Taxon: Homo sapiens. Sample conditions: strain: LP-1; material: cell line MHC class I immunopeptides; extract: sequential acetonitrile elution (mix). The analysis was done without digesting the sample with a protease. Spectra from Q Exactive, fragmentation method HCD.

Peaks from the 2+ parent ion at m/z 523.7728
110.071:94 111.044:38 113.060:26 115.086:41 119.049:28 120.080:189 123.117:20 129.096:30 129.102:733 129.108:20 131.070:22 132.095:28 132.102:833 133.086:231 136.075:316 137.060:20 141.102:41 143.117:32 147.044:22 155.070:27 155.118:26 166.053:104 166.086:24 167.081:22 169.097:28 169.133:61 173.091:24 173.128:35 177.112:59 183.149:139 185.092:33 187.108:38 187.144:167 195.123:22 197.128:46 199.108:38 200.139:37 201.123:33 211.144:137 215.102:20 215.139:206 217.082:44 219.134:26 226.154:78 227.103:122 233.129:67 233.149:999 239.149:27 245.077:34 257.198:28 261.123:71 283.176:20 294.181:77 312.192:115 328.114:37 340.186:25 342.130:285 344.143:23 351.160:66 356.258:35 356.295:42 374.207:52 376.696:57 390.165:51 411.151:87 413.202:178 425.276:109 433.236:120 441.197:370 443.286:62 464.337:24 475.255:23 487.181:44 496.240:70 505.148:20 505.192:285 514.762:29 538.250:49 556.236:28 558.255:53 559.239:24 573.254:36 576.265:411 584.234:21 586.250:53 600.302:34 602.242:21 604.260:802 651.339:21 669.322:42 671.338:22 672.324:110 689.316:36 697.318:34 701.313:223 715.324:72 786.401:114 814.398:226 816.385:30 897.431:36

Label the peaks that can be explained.
y1 at 132.10, immonium Y at 136.08, internal VP-CO at 169.13, internal PI-CO at 183.15, internal DV-CO at 187.11, internal VP at 197.13, internal PE-CO at 199.11, internal PI at 211.14, internal DV at 215.10, y2-H2O at 215.14, internal ED-CO at 217.08, internal PE at 227.10, a2 at 233.13, y2 at 233.15, internal ED at 245.08, b2 at 261.12, internal PIT-H2O at 294.18, internal PIT at 312.19, internal PED at 342.13, internal EDV at 344.14, b3 at 390.17, y4-H2O at 425.28, internal PEDV at 441.20, y4 at 443.29, b4-H2O at 487.18, b4 at 505.19, internal PEDVP at 538.25, a5 at 576.27, b5-H2O at 586.25, b5 at 604.26, b6 at 701.31, a7 at 786.40, b7 at 814.40, b8-H2O at 897.43

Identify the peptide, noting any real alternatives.
1. YPEDVPITL, confident

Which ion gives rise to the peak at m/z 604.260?
You are looking at b5 at m/z 604.260, which corresponds to the first 5 residues (YPEDV), charge 1+.